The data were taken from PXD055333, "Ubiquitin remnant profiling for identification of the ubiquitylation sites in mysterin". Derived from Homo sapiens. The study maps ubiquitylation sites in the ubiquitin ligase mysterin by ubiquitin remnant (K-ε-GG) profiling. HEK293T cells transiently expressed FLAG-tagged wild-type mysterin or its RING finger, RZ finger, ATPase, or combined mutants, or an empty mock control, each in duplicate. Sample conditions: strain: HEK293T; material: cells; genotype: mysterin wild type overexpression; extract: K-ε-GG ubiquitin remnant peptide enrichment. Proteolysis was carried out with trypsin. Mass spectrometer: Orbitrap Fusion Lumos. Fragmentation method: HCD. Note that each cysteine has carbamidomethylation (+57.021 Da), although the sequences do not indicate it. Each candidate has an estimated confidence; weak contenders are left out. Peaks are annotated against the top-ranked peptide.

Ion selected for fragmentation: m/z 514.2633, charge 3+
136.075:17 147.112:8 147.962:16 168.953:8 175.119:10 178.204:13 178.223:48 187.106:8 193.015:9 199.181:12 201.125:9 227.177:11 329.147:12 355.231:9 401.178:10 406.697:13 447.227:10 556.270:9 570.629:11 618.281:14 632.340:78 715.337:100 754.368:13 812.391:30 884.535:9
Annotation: 175.119 is y1 | 406.697 is y7++ | 618.281 is y5 | 632.340 is b4 | 715.337 is y6 | 812.391 is y7
Proposed sequence: K(+114.04)IEFPPPNEEAR (prob. 90%)
Mods: a diglycine remnant of ubiquitin on K1 | Formula: C68H105N19O22 | Theoretical neutral mass: 1539.7682 Da | Precursor mass error: -0.1 ppm | Matched intensity: 51% | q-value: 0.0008 | From protein: 26S proteasome regulatory subunit 8 (PSMC5, P62195) | Protein positions: 314-325 | Organism: Homo sapiens | Observed mass: 1539.768 Da | Stretches of unproven order: K1-F4, N8-A11